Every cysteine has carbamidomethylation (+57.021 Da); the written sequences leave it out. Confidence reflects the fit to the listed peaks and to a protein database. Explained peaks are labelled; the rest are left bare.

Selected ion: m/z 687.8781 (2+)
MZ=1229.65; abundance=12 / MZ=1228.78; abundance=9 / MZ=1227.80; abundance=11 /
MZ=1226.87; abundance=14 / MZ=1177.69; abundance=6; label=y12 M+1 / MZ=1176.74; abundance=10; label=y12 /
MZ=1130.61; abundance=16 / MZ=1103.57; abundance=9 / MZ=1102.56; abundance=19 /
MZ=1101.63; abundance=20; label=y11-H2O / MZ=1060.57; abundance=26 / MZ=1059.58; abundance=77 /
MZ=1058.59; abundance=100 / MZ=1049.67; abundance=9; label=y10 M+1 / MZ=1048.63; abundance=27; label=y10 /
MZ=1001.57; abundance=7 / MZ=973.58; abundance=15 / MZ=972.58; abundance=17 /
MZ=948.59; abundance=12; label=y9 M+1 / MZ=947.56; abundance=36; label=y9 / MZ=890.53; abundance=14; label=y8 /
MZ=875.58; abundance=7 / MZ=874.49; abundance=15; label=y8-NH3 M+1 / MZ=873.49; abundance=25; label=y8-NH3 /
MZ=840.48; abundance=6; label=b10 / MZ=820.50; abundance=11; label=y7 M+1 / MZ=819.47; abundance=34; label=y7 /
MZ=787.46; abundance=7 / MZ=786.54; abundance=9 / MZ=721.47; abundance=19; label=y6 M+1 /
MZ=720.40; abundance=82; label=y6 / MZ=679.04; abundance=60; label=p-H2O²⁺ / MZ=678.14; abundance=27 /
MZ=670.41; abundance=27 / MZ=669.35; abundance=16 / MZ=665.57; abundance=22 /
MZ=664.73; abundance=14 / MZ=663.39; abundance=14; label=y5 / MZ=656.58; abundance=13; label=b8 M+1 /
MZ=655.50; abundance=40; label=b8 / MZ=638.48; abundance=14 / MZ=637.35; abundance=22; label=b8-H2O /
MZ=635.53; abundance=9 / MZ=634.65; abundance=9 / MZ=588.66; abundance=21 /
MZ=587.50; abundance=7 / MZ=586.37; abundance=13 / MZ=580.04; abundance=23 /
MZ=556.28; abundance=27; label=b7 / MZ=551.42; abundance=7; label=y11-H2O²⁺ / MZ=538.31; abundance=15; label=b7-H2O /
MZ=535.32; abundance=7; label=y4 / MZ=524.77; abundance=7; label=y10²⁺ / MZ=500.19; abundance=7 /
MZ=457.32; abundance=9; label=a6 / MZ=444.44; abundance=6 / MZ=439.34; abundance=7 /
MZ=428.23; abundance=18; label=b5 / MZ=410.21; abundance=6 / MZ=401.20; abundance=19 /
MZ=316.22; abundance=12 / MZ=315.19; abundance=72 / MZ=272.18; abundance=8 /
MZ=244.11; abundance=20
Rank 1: VVGATGAVGQQM[Oxidation]LK [high]
Modified residues: oxidation on M12; Theoretical neutral mass: 1373.7337 Da; Precursor mass error: +5.8 ppm; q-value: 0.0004; Protein: Aspartate-semialdehyde dehydrogenase (asd, Q04797); Location: 9-22; Taxon: Bacillus subtilis; Residues whose order the peaks leave open: G3-A4, Q11-K14

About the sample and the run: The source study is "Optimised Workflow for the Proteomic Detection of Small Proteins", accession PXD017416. The sample was sourced from Bacillus subtilis subsp. subtilis str. 168. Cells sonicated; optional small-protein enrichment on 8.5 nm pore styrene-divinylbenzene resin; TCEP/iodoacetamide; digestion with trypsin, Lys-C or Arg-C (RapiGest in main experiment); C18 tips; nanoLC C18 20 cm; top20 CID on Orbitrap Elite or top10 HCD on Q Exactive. Conditions of this sample: strain: 168 trp+; material: cells (intracellular proteins); extract: Lys-C digest; method: LTQ Orbitrap Elite, CID. The digestion used trypsin. The experiment used CID for fragmentation. Fragments were measured at unit resolution, so match them within 0.5 m/z.